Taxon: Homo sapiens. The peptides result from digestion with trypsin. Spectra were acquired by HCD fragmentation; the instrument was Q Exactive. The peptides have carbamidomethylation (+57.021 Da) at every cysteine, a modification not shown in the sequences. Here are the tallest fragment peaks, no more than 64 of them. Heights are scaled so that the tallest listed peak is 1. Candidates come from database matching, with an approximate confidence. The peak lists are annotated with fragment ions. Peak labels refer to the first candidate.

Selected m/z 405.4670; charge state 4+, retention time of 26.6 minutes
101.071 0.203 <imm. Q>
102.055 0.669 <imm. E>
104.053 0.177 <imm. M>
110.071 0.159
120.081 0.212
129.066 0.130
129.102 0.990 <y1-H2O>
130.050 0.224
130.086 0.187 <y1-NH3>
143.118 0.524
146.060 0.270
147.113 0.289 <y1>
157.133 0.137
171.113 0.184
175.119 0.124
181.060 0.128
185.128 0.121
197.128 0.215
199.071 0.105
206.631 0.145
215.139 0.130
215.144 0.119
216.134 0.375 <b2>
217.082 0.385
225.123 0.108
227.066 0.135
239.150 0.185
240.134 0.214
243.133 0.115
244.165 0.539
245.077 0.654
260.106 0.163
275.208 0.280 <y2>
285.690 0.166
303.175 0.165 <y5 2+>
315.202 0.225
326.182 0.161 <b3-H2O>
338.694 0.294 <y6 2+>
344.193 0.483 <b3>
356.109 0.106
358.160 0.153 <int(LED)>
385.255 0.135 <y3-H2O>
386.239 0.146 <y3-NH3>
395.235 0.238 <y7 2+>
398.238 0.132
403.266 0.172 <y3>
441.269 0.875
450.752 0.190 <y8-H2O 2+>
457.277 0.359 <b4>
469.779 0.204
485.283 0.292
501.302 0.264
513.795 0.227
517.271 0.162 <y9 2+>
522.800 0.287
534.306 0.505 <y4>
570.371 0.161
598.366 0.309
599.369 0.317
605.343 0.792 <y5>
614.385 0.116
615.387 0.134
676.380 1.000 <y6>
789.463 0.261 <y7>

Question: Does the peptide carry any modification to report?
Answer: None to report.

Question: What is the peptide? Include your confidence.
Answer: SKQLEDELAAMQKK
Estimated confidence: very high, 99%
Alternatives: -

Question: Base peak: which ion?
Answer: m/z 676.380 is labelled y6, which refers to the last 6 residues (AAMQKK), charge 1+.

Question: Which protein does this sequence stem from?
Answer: Tropomyosin alpha-3 chain (TPM3, P06753), residues 37 to 50.

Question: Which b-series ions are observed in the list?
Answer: b2, b3 and b4.